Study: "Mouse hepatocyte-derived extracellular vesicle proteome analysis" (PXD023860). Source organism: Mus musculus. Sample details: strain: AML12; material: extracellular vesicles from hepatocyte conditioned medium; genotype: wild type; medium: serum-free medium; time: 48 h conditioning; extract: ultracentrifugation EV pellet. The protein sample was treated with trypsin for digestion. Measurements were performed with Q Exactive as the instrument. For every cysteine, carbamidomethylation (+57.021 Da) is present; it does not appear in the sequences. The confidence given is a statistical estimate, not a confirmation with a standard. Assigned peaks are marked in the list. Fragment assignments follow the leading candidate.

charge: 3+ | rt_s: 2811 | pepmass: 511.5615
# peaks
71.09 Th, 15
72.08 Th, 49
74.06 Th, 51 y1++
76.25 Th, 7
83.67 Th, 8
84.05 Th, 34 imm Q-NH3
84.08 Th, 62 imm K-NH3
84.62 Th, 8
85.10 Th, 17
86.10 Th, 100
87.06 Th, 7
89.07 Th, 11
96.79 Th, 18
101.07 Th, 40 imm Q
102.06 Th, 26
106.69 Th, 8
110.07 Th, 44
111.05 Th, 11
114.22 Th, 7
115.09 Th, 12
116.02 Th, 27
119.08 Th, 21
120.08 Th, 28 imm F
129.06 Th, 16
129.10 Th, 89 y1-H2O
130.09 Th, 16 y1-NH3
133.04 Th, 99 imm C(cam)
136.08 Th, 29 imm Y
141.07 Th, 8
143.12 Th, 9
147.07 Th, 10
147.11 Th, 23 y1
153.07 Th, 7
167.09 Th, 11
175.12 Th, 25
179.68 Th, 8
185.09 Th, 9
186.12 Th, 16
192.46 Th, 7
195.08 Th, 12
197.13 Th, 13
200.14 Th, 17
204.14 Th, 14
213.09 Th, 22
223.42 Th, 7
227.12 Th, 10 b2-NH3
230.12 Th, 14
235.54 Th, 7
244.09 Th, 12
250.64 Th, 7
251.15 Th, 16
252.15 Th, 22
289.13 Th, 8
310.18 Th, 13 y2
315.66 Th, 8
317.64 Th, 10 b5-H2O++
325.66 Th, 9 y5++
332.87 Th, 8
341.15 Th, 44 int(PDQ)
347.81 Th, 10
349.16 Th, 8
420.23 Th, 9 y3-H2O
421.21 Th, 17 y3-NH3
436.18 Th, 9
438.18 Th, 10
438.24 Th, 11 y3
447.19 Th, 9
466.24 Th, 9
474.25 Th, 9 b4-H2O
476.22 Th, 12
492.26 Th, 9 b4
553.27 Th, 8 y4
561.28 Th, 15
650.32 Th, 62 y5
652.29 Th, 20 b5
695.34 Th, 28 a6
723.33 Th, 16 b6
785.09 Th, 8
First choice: SRFTCACPDQYK [99%]
Formula: C64H97N19O21S2
Monoisotopic mass: 1531.6548 Da
Error: +5.1 ppm
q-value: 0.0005
Source protein: Factor VII-activating protease (Habp2, Q8K0D2)
Observed mass: 1531.663 Da